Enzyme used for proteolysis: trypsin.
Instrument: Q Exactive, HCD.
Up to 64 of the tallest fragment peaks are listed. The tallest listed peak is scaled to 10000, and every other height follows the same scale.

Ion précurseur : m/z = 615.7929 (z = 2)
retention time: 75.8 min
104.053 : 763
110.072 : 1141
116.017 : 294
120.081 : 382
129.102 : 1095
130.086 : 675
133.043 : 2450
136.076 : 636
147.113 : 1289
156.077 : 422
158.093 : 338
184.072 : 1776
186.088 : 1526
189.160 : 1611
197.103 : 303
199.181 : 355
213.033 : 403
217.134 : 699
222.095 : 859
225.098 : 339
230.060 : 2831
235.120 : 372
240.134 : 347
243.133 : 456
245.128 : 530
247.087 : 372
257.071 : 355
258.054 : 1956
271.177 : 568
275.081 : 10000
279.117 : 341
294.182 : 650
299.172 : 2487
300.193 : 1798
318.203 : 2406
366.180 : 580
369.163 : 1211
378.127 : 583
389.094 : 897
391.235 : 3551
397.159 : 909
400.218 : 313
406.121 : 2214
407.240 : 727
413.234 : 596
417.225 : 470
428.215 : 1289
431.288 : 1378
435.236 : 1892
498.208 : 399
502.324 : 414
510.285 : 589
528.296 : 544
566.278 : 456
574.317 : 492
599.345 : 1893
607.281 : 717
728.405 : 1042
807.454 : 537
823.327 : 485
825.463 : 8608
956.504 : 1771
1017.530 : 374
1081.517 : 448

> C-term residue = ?
Lysine (K)

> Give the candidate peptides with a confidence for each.
C[Carbamidomethyl]NMPLSHPFK 99%

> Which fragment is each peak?
ion	m/z
imm. M	104.053
imm. H	110.072
imm. F	120.081
y1-H2O	129.102
y1-NH3	130.086
a1	133.043
y1	147.113
SH-CO internal	197.103
PF-CO internal	217.134
SH internal	225.098
HP internal	235.120
PF internal	245.128
a2	247.087
b2-H2O	257.071
b2-NH3	258.054
b2	275.081
y2	294.182
a3	378.127
b3-NH3	389.094
y3	391.235
b3	406.121
y7^2	413.234
PLSH internal	435.236
y4-H2O	510.285
y4	528.296
parent-NH3^2	607.281
y6	728.405
y7-H2O	807.454
b7-NH3	823.327
y7	825.463
y8	956.504

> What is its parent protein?
2',5'-phosphodiesterase 12 (PDE12, A0A8V1A6Z8, Gallus gallus), residues 505 to 514.

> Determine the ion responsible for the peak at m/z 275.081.
m/z 275.081 corresponds to b2, i.e. the first 2 residues (CN), charge 1+.